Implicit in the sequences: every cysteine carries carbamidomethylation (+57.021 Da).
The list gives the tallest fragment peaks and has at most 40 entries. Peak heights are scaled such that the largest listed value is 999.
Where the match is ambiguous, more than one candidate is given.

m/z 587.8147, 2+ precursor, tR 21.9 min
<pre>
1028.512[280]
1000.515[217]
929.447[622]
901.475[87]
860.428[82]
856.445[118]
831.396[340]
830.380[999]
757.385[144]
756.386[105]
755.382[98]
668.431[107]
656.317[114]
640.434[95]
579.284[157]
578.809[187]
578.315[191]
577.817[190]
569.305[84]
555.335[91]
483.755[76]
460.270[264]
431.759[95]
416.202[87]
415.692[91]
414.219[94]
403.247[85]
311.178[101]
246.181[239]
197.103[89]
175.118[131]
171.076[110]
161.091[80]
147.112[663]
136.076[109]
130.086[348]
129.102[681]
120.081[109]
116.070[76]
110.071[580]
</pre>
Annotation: 129.102 = y1-H2O, 130.086 = y1-NH3, 147.112 = y1, 197.103 = b2-NH3, 246.181 = y2, 415.692 = b7^2, 460.270 = y4, 555.335 = b5, 578.809 = precursor-H2O^2, 830.380 = b7, 929.447 = b8, 1000.515 = a9, 1028.512 = b9
Candidates:
1) GRVIECDVVK, probability 99%
PTMs: only the fixed ones; Error: -2.3 ppm; Bonds covered: 5 of 9; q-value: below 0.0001; Stretches of unproven order: G1-E5

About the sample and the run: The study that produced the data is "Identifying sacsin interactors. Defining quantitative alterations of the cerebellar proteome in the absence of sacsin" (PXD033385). The study covers Homo sapiens and Mus musculus. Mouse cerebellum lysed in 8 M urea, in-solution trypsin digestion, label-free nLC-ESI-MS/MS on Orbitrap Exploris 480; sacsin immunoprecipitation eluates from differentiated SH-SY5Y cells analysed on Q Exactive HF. Sample conditions: strain: C57BL/6; material: cerebellum; genotype: wild type; extract: whole tissue lysate (8 M urea); method: Orbitrap Exploris 480. The digesting enzyme was trypsin. MS2 fragmentation method: HCD.